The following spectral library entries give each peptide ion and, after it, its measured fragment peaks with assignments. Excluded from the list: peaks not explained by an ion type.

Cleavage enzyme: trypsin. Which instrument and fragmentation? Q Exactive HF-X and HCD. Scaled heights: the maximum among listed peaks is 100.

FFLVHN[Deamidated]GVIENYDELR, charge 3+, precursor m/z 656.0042
102.057[12] imm E
110.073[17] imm H
120.082[100] imm F
136.078[23] imm Y
175.121[17] y1
215.142[6] internal IE-CO
237.137[5] internal VH
243.136[5] internal IE
253.097[4] internal HN[Deamidated]
267.152[45] a2
288.206[24] y2
295.148[21] b2
350.223[7] internal LVH
399.241[4] y3-H2O
408.234[7] b3
409.188[10] internal VHN[Deamidated]G
417.250[24] y3
532.279[39] y4
644.366[7] b5
695.344[29] y5
721.350[4] y12-H2O^2
721.844[7] y12-NH3^2
730.353[12] y12^2
759.393[4] b6
792.365[9] y6-NH3
809.389[48] y6
816.413[16] b7
836.434[7] y14^2
887.493[9] a8
915.483[44] b8
920.421[9] y7-H2O
921.411[15] y7-NH3
938.433[35] y7
1028.564[13] b9
1051.516[7] y8
1157.616[6] b10
1305.614[4] y11-NH3
1322.632[8] y11
Certainty: firm, 99%

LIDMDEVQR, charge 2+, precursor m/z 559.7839
104.055[9] imm M
112.089[5] imm R-NH3
157.111[3] y1-H2O
158.094[18] y1-NH3
175.121[100] y1
199.183[37] a2
227.178[7] b2
342.210[5] b3
402.249[3] y3
531.296[7] y4
646.324[8] y5
777.364[9] y6
892.392[41] y7
1005.473[4] y8
Certainty: firm, 99%